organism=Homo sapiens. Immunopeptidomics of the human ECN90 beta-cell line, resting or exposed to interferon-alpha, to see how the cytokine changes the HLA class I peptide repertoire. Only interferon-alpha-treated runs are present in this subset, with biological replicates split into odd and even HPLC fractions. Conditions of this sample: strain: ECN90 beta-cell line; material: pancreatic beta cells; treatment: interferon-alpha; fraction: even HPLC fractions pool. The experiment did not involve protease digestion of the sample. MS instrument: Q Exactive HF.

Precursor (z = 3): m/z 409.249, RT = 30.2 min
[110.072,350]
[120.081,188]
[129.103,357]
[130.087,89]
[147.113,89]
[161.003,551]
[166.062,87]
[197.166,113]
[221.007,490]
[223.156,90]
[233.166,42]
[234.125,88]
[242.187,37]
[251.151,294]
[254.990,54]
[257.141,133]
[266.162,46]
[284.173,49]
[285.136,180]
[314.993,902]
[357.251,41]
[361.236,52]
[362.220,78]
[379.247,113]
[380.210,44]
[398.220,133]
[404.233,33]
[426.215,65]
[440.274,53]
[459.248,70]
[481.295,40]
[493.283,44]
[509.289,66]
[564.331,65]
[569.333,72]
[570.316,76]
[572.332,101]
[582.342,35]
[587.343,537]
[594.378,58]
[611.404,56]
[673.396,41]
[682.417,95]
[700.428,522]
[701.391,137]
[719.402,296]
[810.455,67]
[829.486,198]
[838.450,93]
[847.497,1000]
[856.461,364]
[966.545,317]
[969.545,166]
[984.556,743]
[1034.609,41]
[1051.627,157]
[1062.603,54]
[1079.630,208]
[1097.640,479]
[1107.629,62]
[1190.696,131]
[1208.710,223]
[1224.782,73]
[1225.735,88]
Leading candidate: KLHFIFRHK
ID confidence: 99%
Formula: C60H92N18O10 | Intensity explained: 54% | Bonds covered: 8 of 8
Peak annotations: 147.11 y1+; 284.17 y2+; 440.27 y3+; 587.34 y4+; 700.43 y5+; 847.50 y6+; 984.56 y7+; 1097.64 y8+; 242.19 b2+; 379.25 b3+; 1079.63 b8+; 129.10 y1-H2O+; 130.09 y1-NH3+; 266.16 y2-H2O+; 569.33 y4-H2O+; 570.32 y4-NH3+; 361.24 b3-H2O+; 362.22 b3-NH3+; 509.29 b4-NH3+; 1062.60 b8-NH3+; 1225.74 precursor+; 223.16 LH-CO internal; 251.15 LH internal; 257.14 HF-CO internal; 285.14 HF internal; 398.22 LHF internal; 564.33 FIFR internal; 110.07 imm H; 120.08 imm F